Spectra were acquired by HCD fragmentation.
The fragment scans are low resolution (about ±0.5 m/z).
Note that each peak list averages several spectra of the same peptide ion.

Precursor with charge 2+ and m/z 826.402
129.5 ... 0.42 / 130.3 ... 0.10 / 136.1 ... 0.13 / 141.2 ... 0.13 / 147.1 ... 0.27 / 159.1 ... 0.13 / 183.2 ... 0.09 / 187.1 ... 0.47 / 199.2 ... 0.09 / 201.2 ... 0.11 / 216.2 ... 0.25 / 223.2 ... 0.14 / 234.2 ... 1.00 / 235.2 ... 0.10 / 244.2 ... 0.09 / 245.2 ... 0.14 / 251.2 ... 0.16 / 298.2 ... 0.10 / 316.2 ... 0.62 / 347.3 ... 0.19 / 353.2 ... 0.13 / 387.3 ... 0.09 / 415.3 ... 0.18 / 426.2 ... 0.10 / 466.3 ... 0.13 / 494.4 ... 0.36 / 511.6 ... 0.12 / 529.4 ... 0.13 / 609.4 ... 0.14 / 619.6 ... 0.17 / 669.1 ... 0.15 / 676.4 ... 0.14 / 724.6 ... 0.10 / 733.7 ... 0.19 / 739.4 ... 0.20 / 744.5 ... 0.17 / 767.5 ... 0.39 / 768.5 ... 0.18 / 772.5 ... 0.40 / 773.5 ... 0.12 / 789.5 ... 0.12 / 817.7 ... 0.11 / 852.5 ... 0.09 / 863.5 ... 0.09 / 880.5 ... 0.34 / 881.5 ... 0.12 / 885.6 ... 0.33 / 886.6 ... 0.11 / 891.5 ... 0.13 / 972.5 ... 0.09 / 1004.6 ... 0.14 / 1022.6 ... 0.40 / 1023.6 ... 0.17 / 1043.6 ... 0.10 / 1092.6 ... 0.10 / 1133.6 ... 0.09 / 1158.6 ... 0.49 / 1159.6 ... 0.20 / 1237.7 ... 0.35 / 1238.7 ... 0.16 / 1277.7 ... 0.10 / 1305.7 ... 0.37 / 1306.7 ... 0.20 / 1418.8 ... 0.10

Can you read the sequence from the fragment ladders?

Neutral mass 1650.789 Da (precursor m/z 826.402, 2+).

y-ion ladder, read starting at the C-terminus, from H2O plus a proton (19.018):
y1 147.1: +128.1 = K/Q
y2 234.2: +87.1 = S
y3 347.3: +113.1 = L/I
y4 494.4: +147.1 = F
y5 609.4: +115.0 = D
y6 772.5: +163.1 = Y
y7 885.6: +113.1 = L/I
y8 1022.6: +137.0 = H
y10 1237.7: +215.1 = a mass that would fit K/Q + S, or N + T
MH+ minus the last y ion: 414.1 = unidentified residues

From the N-terminus, the b series, with one proton (1.007) as its origin:
b? 187.1: +186.1 = a mass that would fit W, or A + D, or E + G, or S + V
b? 316.2: +129.1 = E
b? 415.3: +99.1 = V
b? 767.5: +352.2 = unidentified residues
b? 880.5: +113.0 = L/I
b? 1043.6: +163.1 = Y
b? 1158.6: +115.0 = D
b? 1305.7: +147.1 = F
b? 1418.8: +113.1 = L/I
MH+ less water exceeds the last b ion by 215.0, corresponding to a mass that would fit K/Q + S, or N + T

Sequence with mass gaps: (186.1 Da)EV(215.1 Da)HLYDFLS(K/Q). Leu and Ile weigh the same, so both are written L.

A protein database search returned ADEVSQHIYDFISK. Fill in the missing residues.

186.1: AD, 186.064 by calculation
215.1: SQ, 215.091 by calculation
Total: 1650.789 Da calculated, 1650.789 Da from the precursor.

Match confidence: almost certain
Fragment assignments:
mz,ion
234.2,y2+
316.2,b3+
1158.6,b10+
187.1,b2+
1022.6,y8+
772.5,y6+
767.5,b7+
1305.7,b11+
494.4,y4+
1237.7,y10+
880.5,b8+
885.6,y7+
147.1,y1+
216.2,y2-H2O+
1306.7,b11+ M+1
1159.6,b10+ M+1
739.4,a7+
733.7,y12++
347.3,y3+
415.3,b4+
768.5,b7+ M+1
1023.6,y8+ M+1
619.6,y10++
1238.7,y10+ M+1
669.1,y11++
609.4,y5+
1004.6,y8-H2O+
159.1,a2+
136.1,imm. Y
773.5,y6+ M+1
881.5,b8+ M+1
886.6,y7+ M+1
817.7,prec-H2O++
1418.8,b12+
1043.6,b9+
298.2,b3-H2O+
1277.7,a11+
852.5,a8+
1133.6,y9-NH3+
863.5,b8-NH3+
387.3,a4+